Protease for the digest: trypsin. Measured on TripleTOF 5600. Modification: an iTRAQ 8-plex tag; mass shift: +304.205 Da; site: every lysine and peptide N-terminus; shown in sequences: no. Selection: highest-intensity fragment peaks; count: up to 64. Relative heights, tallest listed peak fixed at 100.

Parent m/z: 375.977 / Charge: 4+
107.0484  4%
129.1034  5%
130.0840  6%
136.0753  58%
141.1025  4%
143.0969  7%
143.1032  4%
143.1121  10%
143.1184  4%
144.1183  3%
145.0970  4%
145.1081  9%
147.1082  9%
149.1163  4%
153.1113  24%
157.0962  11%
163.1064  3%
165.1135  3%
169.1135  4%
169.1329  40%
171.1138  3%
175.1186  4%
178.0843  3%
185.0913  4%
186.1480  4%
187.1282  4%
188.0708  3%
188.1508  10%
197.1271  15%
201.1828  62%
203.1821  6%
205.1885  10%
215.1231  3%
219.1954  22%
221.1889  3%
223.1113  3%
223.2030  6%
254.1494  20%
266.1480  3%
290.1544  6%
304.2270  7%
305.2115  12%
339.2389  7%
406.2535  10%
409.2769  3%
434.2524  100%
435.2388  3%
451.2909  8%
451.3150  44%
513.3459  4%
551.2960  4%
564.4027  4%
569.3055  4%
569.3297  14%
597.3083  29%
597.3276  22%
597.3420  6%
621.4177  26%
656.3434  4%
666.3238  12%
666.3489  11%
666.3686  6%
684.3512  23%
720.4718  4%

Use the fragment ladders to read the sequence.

Since the precursor at m/z 375.977 has charge 4+, its neutral mass is 1499.879 Da.

y ladder from the C-terminus, baseline water + proton = 19.018:
y1 451.3150: +432.2972 = K(+304.21)
y2 564.4027: +113.0877 = L/I
y3 621.4177: +57.0150 = G
y4 720.4718: +99.0541 = V
Whole peptide (MH+) minus the last y ion: 780.41 = residues left unassigned

b ladder, starting at 1.007 for a proton, read from the N-terminus:
b1 434.2524: +433.2451 = E with the terminal +304.21
b2 597.3276: +163.0752 = Y
b3 684.3512: +87.0236 = S

Across the two ladders, b 684.3512 to the complement of y 720.4718: 97.07 = P

Assigned peptide EYSPVGLK, theoretical mass 1499.881 Da. The steps do not tell L from I, so the letters chosen there are not shown by the ladders.

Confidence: 99%
Fragment ions: 129.10 [int VG-28], 136.08 [imm Y], 143.12 [int GL-28], 157.10 [int VG], 169.13 [int PV-28], 171.11 [int GL], 185.09 [int SP], 197.13 [int PV], 254.15 [int PVG], 305.21 [tag ion], 406.25 [a1], 409.28 [y5^2+], 434.25 [b1], 451.32 [y1], 564.40 [y2], 569.33 [a2], 597.33 [b2], 621.42 [y3], 656.34 [a3], 666.35 [b3-18], 684.35 [b3], 720.47 [y4]